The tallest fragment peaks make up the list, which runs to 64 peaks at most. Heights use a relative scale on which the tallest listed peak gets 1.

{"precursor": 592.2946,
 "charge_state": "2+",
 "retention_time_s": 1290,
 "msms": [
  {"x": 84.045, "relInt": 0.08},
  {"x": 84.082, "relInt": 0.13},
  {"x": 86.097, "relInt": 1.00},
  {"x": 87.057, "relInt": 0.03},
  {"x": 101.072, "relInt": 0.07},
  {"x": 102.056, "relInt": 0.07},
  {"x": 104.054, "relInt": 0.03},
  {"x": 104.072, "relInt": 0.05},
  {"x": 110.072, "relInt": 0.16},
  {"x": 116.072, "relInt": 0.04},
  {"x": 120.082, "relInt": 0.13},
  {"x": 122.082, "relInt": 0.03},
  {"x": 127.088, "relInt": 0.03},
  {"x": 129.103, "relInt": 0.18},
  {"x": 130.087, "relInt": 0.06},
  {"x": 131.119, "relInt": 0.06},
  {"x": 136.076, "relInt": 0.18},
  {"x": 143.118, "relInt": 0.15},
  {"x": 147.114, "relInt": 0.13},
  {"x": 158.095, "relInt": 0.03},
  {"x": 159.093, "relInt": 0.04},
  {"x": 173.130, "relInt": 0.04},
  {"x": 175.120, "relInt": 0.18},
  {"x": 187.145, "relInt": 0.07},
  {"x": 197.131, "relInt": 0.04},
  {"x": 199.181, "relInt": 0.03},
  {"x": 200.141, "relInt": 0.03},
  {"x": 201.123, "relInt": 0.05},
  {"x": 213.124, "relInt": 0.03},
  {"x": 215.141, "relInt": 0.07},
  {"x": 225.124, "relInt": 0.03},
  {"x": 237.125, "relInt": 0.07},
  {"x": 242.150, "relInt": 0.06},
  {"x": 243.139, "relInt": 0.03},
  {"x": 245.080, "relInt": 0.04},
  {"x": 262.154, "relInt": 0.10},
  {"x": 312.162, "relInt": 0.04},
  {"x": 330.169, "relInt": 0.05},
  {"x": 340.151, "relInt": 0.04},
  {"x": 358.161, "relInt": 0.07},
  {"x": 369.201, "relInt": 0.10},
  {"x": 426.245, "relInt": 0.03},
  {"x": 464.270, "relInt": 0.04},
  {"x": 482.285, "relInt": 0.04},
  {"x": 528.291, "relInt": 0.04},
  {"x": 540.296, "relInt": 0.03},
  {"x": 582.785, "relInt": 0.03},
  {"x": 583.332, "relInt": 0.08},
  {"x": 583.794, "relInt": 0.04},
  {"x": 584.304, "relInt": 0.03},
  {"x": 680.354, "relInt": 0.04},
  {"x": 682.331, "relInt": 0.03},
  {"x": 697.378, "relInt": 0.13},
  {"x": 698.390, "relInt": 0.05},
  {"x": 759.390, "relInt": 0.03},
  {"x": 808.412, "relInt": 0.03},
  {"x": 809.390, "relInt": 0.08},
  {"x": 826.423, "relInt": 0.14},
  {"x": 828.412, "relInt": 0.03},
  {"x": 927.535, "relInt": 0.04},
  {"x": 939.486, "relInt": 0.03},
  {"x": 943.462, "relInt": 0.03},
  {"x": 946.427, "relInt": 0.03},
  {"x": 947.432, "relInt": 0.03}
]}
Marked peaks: 175.120 y_1, 369.201 y_3, 482.285 y_4, 583.332 y_5, 697.378 y_6, 826.423 y_7, 245.080 b_2, 358.161 b_3, 158.095 y_1-NH3, 680.354 y_6-NH3, 808.412 y_7-H2O, 809.390 y_7-NH3, 340.151 b_3-H2O, 330.169 a_3, 187.145 int TL-CO, 197.131 int TL-H2O, 215.141 int TL, 84.045 Imm-E-H2O, 86.097 Imm-L/I, 87.057 Imm-N, 102.056 Imm-E, 110.072 Imm-H
Proposed peptide: [Formyl]-DTLENTIGHR
Confidence: high, 85%
PTMs: formylation on the N-terminus; Elemental formula: C48H78N16O19; Calculated mass: 1182.5629 Da; Mass error: +9.9 ppm; Share of listed intensity explained: 53%; Backbone bonds with an ion: 7 of 9; From protein: Enoyl-CoA delta isomerase 1, mitochondrial (ECI1, P42126); Protein positions: 191-200; Protein's organism: Homo sapiens; Observed mass: 1182.575 Da; Order not fixed by the main ion series: D1-T2, G8-H9

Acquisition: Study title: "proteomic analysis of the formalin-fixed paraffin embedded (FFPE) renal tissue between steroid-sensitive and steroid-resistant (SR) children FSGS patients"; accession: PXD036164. The sample was sourced from Homo sapiens. Recorded for this sample: material: kidney biopsy, formalin-fixed paraffin-embedded; clinical group: focal segmental glomerulosclerosis (children). Digestion protease: trypsin. The fragmentation method was HCD, and the measurements were made on Q Exactive HF.